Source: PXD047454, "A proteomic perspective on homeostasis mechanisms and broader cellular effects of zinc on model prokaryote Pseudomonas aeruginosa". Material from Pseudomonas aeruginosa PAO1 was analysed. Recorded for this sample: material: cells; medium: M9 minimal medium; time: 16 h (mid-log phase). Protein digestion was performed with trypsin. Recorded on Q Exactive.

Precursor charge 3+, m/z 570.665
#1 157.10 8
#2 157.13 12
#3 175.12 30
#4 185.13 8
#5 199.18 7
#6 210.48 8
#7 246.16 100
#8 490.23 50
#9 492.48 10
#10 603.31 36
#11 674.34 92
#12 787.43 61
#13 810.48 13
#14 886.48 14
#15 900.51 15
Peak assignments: 175.12 y1 +R, 246.16 y2 +A, 490.23 y4 +ED, 603.31 y5 +I, 674.34 y6 +A, 787.43 y7 +L, 900.51 y8 +L, 157.10 b2 +GV, 810.48 b8, 157.13 LA-28 internal, 185.13 LA internal
Peptide candidates:
1. GVLGLEQLLLAIEDAR (0.99)
Chemical formula: C76H132N20O24
Theoretical neutral mass: 1708.9723 Da
Matched intensity: 92%
Bond coverage: 8 of 15
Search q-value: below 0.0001
Protein match: Bifunctional protein HldE (hldE, Q9HUG9)
Residues: 320-335
Species: Pseudomonas aeruginosa
Stretches of unproven order: G1-V2, L3-L8, E13-D14